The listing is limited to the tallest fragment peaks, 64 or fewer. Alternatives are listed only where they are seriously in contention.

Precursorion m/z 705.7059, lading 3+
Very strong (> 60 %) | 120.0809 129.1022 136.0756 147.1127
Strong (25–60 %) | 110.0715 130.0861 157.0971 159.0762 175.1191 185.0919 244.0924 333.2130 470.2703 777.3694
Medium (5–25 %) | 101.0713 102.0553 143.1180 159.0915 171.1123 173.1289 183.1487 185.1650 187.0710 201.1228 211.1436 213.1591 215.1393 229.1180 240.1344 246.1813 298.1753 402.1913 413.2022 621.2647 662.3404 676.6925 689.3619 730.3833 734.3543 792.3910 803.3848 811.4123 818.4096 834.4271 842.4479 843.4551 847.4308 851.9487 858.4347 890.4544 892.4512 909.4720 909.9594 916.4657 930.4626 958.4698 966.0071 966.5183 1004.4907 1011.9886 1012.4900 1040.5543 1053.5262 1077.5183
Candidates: {"SPLDEKEKLVELLC[+47.9847]HSVK": 0.90}
Molecular formula: C91H155N23O32S; Monoisotopic mass: 2114.0929 Da; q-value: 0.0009; Source protein: Podocalyxin (Podxl, Q9R0M4); Residues: 313-330; Measured neutral mass: 2114.096 Da; Order not fixed by the main ion series: E5-L9, V10-E11
Peak identities: 129.1022 [y1-H2O], 147.1127 [y1], 157.0971 [a2], 110.0715 [immonium H], 333.2130 [y3], 185.0919 [b2], 130.0861 [y1-NH3], 470.2703 [y4], 909.4720 [y15²⁺], 621.2647 [y5], 676.6925 [y17³⁺], 102.0553 [immonium E], 847.4308 [y7], 246.1813 [y2], 734.3543 [y6], 966.0071 [y16²⁺], 958.4698 [y8-H2O], 851.9487 [y14²⁺], 413.2022 [b4], 1040.5543 [b9], 298.1753 [b3]

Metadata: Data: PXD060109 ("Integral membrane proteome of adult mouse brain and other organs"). Sampled organism(s): Mus musculus. The sample: genotype: wild type; material: lung; extract: integral membrane fraction (carbonate-extracted); time: adult. Enzymatic digestion was performed using trypsin.